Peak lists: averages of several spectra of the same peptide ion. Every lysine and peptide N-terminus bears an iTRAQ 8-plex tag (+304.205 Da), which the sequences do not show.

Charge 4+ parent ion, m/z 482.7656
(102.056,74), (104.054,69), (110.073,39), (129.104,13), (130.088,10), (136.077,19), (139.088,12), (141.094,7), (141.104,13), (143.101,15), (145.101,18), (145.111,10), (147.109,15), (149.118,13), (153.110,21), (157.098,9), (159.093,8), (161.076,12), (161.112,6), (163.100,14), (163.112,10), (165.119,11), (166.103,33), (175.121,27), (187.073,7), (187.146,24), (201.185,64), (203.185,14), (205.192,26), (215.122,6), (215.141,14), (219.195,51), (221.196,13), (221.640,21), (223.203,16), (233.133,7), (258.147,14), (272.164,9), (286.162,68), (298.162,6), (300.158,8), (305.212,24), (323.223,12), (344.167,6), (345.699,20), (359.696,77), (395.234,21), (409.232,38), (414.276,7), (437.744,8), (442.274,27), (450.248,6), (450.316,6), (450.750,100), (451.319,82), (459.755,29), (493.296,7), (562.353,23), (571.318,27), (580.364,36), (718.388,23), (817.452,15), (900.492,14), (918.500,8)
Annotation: [(451.319, "y(1)"), (580.364, "y(2)"), (442.274, "b(1)"), (221.640, "b(1)^2"), (571.318, "b(2)"), (286.162, "b(2)^2"), (718.388, "b(3)"), (359.696, "b(3)^2"), (817.452, "b(4)"), (409.232, "b(4)^2"), (918.500, "b(5)"), (459.755, "b(5)^2"), (562.353, "y(2)-H2O"), (900.492, "b(5)-H2O"), (450.750, "b(5)-H2O^2"), (414.276, "a(1)"), (187.073, "EG internal"), (187.146, "TL-CO internal"), (215.141, "TL internal"), (300.158, "LEG internal"), (102.056, "immonium E"), (104.054, "immonium M"), (110.073, "immonium H"), (305.212, "whole tag")]
Possible peptides:
1. HEFVTLEGMEK: 99%
Theoretical neutral mass: 1927.0335 Da; Intensity explained: 58%; Protein: Peptidase T (pepT, P29745); Protein positions: 382-392; Taxon: Escherichia coli; Residues the ladder does not order: L6-M9

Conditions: The biological material was derived from Escherichia coli. Fragmentation type: HCD.